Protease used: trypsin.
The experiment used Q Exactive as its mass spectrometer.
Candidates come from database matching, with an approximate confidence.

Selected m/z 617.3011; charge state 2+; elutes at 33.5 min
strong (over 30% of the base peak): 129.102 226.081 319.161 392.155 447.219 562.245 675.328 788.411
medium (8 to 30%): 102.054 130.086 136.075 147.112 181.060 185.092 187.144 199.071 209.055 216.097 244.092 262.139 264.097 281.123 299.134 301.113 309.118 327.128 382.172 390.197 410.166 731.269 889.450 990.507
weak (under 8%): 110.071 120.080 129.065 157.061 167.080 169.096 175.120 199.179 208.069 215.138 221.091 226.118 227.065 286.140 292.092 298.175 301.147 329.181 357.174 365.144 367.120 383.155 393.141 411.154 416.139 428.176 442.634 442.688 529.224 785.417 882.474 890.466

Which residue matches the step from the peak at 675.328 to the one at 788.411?
They sit 113.083 apart, and that matches leucine or isoleucine (L/I) (residue mass 113.084).

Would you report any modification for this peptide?
None to report.

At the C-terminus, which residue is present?
Lysine (K).

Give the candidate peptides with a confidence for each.
ENTTIIDGAGDK (almost certain)

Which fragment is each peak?
102.054 [a1], 129.065 [int. GA], 129.102 [y1-H2O], 130.086 [y1-NH3], 147.112 [y1], 187.144 [int. TI-CO], 215.138 [int. TI], 216.097 [a2], 226.081 [b2-H2O], 227.065 [b2-NH3], 244.092 [b2], 262.139 [y2], 286.140 [int. IDG], 301.113 [int. DGAG], 301.147 [y3-H2O], 319.161 [y3], 327.128 [b3-H2O], 357.174 [int. IDGA], 390.197 [y4], 428.176 [b4-H2O], 447.219 [y5], 562.245 [y6], 675.328 [y7], 788.411 [y8], 990.507 [y10]

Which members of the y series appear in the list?
y1, y2, y3, y4, y5, y6, y7, y8 and y10.